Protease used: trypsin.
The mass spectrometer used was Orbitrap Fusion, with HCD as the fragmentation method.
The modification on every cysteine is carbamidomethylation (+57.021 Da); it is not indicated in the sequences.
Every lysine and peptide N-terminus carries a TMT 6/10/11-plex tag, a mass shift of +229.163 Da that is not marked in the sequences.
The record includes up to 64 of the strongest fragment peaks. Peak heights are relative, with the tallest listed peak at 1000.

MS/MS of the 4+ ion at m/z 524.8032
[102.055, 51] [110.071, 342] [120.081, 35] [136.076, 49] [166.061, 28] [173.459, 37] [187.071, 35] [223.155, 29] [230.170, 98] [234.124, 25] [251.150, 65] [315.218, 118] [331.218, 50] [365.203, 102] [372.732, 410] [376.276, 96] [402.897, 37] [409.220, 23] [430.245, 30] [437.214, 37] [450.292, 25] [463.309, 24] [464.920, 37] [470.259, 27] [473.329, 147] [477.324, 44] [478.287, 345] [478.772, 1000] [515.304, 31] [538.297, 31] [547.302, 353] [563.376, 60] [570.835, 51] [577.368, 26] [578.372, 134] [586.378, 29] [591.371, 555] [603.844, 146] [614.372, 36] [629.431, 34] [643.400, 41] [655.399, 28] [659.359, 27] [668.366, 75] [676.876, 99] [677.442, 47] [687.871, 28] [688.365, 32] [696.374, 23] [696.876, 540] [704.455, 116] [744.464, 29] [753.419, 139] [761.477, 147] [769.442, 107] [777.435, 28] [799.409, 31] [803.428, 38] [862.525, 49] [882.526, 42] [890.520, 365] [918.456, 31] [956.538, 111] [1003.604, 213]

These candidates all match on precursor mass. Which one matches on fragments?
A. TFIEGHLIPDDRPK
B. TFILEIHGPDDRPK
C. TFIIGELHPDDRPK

Pick C, TFIIGELHPDDRPK. Compare the matched b and y ions: 16 for A, 18 for B and 26 for C.

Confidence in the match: almost certain
Fragment assignments:
y6 2+ 478.77
b3 591.37
y10 2+ 696.88
y4 2+ 372.73
b6 890.52
y7 2+ 547.30
b2 478.29
imm. H 110.07
b7 1003.60
y2 473.33
b5 761.48
y8 2+ 603.84
y11 2+ 753.42
y3 2+ 315.22
b4 704.46
y6 956.54
y7 3+ 365.20
b10 2+ 676.88
cleaved tag 230.17
y1 376.28
y9 2+ 668.37
int. LH 251.15
a3 563.38
imm. E 102.06
b8 2+ 570.84
b1 331.22
a6 862.53
b12-H2O 2+ 803.43
y10 3+ 464.92
y8 3+ 402.90
int. GELH 437.21
imm. F 120.08
int. GE 187.07
y3 629.43
y10-NH3 2+ 688.37
y7-H2O 2+ 538.30
y5 2+ 430.25
y4 744.46
int. LH-CO 223.16
y10-H2O 2+ 687.87
y9-H2O 2+ 659.36
y6-NH3 2+ 470.26
a2 450.29